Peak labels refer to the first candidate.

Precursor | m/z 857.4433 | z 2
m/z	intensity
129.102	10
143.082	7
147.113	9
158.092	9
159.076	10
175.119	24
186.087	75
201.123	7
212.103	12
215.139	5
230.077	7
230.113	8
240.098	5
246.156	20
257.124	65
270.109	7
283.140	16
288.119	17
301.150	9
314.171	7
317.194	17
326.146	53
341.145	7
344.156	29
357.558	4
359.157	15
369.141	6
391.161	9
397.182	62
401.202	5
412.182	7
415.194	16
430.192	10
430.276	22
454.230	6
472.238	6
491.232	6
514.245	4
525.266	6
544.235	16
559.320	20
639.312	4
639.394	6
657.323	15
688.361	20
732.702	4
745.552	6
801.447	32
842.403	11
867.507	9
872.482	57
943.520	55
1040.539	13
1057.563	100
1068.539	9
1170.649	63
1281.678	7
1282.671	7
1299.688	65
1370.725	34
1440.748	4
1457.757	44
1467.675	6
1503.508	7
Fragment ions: 175.119 (y1) | 246.156 (y2) | 317.194 (y3) | 430.276 (y4) | 559.320 (y5) | 688.361 (y6) | 801.447 (y7) | 872.482 (y8) | 943.520 (y9) | 1057.563 (y10) | 1170.649 (y11) | 1299.688 (y12) | 1370.725 (y13) | 1457.757 (y14) | 186.087 (b2) | 257.124 (b3) | 344.156 (b4) | 415.194 (b5) | 544.235 (b6) | 657.323 (b7) | 842.403 (b9) | 1040.539 (y10-NH3) | 1281.678 (y12-H2O) | 1282.671 (y12-NH3) | 326.146 (b4-H2O) | 397.182 (b5-H2O) | 639.312 (b7-H2O) | 158.092 (a2) | 143.082 (int(AA)) | 159.076 (int(AS)) | 212.103 (int(AAS-H2O)) | 230.113 (int(AAS)) | 270.109 (int(SAE-H2O)) | 288.119 (int(SAE)) | 301.150 (int(AASA)) | 314.171 (int(AEL)) | 359.157 (int(ASAE)) | 401.202 (int(SAEL))
Top candidate: [+43.0058]-AAASAELNAALEELAAR
Conf.: 0.99
Calculated monoisotopic mass: 1712.8693 Da | Bond coverage: 15 of 16 | From protein: F-box/LRR-repeat protein 8 (FBXL8, Q96CD0) | Protein's organism: Homo sapiens | Neutral mass: 1712.872 Da

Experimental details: Source species: Homo sapiens. Conditions of this sample: clinical group: histologically normal; time: adult; material: CD4+ T cells; extract: basic reversed-phase peptide fractionation; method: basic reversed-phase fractionation, LTQ Orbitrap Elite; fraction: 07. Protease for the digest: trypsin. MS/MS fragmentation: HCD.